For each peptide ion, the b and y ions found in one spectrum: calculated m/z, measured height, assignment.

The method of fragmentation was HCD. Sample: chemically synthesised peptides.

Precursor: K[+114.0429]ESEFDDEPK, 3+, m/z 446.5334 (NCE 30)
147.1128 12 y1
244.1656 100 y2
372.1878 22 b2
373.2082 10 y3
375.6689 7 y6(2+)
459.2198 21 b3
488.2351 41 y4
588.2624 37 b4
603.2620 80 y5
735.3308 5 b5
750.3304 44 y6
879.3730 5 y7
966.4051 4 y8

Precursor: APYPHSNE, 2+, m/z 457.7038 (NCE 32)
148.0604 9 y1
169.0972 30 b2
262.1034 5 y2
332.1605 2 b3
384.1772 1 b7(2+)
422.1852 49 y7(2+)
486.1943 46 y4
583.2471 100 y5
653.3042 1 b6
746.3104 34 y6
843.3632 11 y7

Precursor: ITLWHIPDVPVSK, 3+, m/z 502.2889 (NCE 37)
147.1128 13 y1
215.1390 20 b2
215.6366 3 y4(2+)
234.1448 52 y2
333.2133 5 y3
371.2107 3 y7(2+)
430.2660 100 y4
496.2822 5 y9(2+)
529.3344 38 y5
589.3218 3 y10(2+)
644.3614 7 y6
651.3613 28 b5
696.3877 2 y12(2+)
741.4141 93 y7
764.4454 2 b6
854.4982 20 y8
991.5571 10 y9

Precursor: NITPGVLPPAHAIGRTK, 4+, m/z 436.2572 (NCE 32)
147.1128 2 y1
228.1343 10 b2
329.1819 10 b3
349.8734 10 y10(3+)
391.7352 12 y7(2+)
427.2538 5 y8(2+)
461.2831 6 y4
471.9490 4 y14(3+)
475.7802 32 y9(2+)
483.2562 6 b5
524.3065 100 y10(2+)
574.3671 7 y5
580.8486 4 y11(2+)
582.3246 12 b6
645.4042 12 y6
658.8935 2 y13(2+)
782.4631 5 y7
853.5002 5 y8
950.5530 7 y9

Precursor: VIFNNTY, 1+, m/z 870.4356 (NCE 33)
182.0812 10 y1
213.1598 100 b2
283.1288 18 y2
360.2282 24 b3
474.2711 10 b4
511.2147 6 y4
588.3140 10 b5

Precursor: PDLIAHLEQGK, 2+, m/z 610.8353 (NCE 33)
147.1128 24 y1
204.1343 24 y2
213.0870 95 b2
326.1711 100 b3
332.1928 16 y3
356.1928 6 y6(2+)
391.7114 6 y7(2+)
439.2551 11 b4
445.2425 2 b8(2+)
448.2534 8 y8(2+)
461.2354 20 y4
504.7955 22 y9(2+)
509.2718 2 b9(2+)
510.2922 9 b5
562.3090 15 y10(2+)
574.3195 27 y5
647.3511 16 b6
711.3784 52 y6
760.4352 10 b7
782.4155 90 y7
889.4778 14 b8
895.4996 32 y8
1008.5837 18 y9
1017.5364 6 b9
1074.5579 6 b10
1123.6106 17 y10

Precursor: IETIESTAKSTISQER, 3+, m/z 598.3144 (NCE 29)
175.1190 5 y1
243.1339 36 b2
304.1616 1 y2
344.1816 9 b3
432.2201 2 y3
474.7591 3 y8(2+)
510.2776 3 y9(2+)
519.2521 9 y4
560.8015 3 y10(2+)
586.3083 3 b5
604.3175 18 y11(2+)
632.3362 5 y5
668.8388 32 y12(2+)
725.3808 20 y13(2+)
733.3839 6 y6
775.9047 100 y14(2+)
820.4159 18 y7
840.4260 45 y15(2+)
948.5109 8 y8
1019.5480 5 y9
1120.5957 2 y10
1207.6277 2 y11
1336.6703 3 y12

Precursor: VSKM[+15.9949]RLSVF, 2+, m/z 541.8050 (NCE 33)
166.0863 72 y1
187.1077 33 b2
265.1547 20 y2
309.6732 4 b5(2+)
315.2027 4 b3
366.2153 15 b6(2+)
409.7313 57 b7(2+)
448.7548 47 y7(2+)
459.2655 28 b8(2+)
465.2708 3 y4
492.2708 100 y8(2+)
618.3392 9 b5
621.3719 16 y5
731.4233 16 b6
768.4073 48 y6
818.4553 44 b7
896.5023 31 y7
917.5237 13 b8
983.5342 32 y8

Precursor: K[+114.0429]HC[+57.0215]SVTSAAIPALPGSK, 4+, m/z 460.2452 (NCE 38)
147.1128 9 y1
194.6132 1 y4(2+)
234.1448 10 y2
291.1663 10 y3
335.2001 25 y7(2+)
363.6712 3 b5(2+)
380.2041 7 b2
388.2191 100 y4
414.1951 4 b6(2+)
457.7111 3 b7(2+)
493.2296 4 b8(2+)
501.3031 17 y5
528.7482 2 b9(2+)
540.2347 2 b3
572.3402 15 y6
627.2668 5 b4
669.3930 41 y7
726.3351 9 b5
827.3829 3 b6
914.4149 3 b7
985.4520 6 b8
1056.4891 4 b9

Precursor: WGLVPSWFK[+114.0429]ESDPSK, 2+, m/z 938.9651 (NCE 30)
147.1128 2 y1
234.1448 3 y2
244.1080 66 b2
331.1976 24 y3
357.1921 100 b3
446.2245 2 y4
456.2605 17 b4
533.2566 4 y5
553.3133 3 b5
619.2960 3 y9(2+)
662.2991 8 y6
662.8120 2 y10(2+)
711.3384 43 y11(2+)
760.8726 7 y12(2+)
904.4371 9 y7
1051.5055 10 y8
1237.5847 5 y9
1324.6168 6 y10
1421.6696 93 y11
1520.7380 3 y12
1546.7325 2 b12

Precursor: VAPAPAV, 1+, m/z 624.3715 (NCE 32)
171.1128 2 b2
189.1234 3 y2
268.1656 15 b3
286.1761 100 y3
339.2027 6 b4
357.2133 6 y4
436.2554 2 b5
454.2660 25 y5
525.3031 5 y6

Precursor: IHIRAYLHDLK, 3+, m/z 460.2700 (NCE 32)
147.1128 62 y1
251.1503 48 b2
256.6450 2 y4(2+)
260.1969 100 y2
260.6714 2 b4(2+)
364.2343 8 b3
375.2238 13 y3
377.7216 19 b6(2+)
434.2636 7 b7(2+)
502.7931 11 b8(2+)
508.2878 5 y8(2+)
512.2827 13 y4
520.3354 2 b4
560.3065 81 b9(2+)
564.8298 55 y9(2+)
591.3726 4 b5
616.8486 3 b10(2+)
625.3668 7 y5
633.3593 60 y10(2+)
754.4359 41 b6
859.4672 3 y7
867.5200 36 b7
1015.5684 1 y8
1119.6058 1 b9